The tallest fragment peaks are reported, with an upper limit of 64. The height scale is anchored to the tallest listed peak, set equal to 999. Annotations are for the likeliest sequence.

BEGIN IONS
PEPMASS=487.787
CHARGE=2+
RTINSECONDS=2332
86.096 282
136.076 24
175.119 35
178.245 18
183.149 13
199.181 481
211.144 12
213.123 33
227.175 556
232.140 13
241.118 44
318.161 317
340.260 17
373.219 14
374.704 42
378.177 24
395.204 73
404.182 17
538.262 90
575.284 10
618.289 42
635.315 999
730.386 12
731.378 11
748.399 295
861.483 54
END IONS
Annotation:
m/z 175.119: y1 +R
m/z 232.140: y2 +G
m/z 395.204: y3 +Y
m/z 538.262: y4 +E(me)
m/z 635.315: y5 +P
m/z 318.161: y5 2+
m/z 748.399: y6 +L
m/z 374.704: y6 2+
m/z 861.483: y7 +L
m/z 227.175: b2 +LL
m/z 340.260: b3 +L
m/z 378.177: y3-NH3
m/z 618.289: y5-NH3
m/z 730.386: y6-H2O
m/z 731.378: y6-NH3
m/z 199.181: a2
m/z 183.149: LP-CO internal
m/z 211.144: LP internal
m/z 213.123: PE(me)-CO internal
m/z 241.118: PE(me) internal
m/z 404.182: PE(me)Y internal
m/z 86.096: imm L/I
m/z 136.076: imm Y
Proposed sequence: LLLPE(me)YGR (good)
Modifications: methylation on E5 | Elemental formula: C46H75N11O12 | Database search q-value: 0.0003 | Neutral mass: 973.559 Da

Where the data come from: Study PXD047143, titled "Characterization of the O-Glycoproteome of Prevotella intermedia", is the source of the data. Species: Prevotella intermedia ATCC 25611 = DSM 20706. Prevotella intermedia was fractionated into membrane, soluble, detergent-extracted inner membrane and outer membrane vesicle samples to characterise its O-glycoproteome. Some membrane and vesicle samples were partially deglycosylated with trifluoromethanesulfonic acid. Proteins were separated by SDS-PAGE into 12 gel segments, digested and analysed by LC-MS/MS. Sample details: strain: ATCC 25611. The enzyme used for digestion was trypsin. These are HCD spectra acquired on Orbitrap Fusion Lumos.